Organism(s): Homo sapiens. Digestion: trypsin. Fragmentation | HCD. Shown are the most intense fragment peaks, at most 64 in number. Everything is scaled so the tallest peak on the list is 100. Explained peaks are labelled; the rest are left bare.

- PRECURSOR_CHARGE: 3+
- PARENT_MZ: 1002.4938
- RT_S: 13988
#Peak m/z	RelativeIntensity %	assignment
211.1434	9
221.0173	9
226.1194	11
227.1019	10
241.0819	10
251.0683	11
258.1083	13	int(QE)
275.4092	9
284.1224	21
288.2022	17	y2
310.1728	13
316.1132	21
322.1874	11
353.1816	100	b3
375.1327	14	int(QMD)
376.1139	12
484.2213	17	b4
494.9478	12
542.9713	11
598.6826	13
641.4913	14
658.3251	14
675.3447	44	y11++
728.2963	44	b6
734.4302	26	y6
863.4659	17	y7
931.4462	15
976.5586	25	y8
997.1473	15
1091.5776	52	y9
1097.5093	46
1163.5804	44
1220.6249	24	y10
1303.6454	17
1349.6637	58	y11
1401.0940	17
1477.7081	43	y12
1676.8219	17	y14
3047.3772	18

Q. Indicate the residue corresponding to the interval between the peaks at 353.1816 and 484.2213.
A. A residue mass of 131.0405, that of methionine (M), matches the observed gap of 131.0397.

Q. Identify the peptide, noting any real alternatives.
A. (pyro)-QLQMDEMKQTIAKQEEDLETMTILR, secure

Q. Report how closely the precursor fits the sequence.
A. Error in ppm: +1.3 (calculated m/z 1002.4925).

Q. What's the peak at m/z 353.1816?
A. That's b3 at m/z 353.1816, in other words the first 3 residues (QLQ), charge 1+.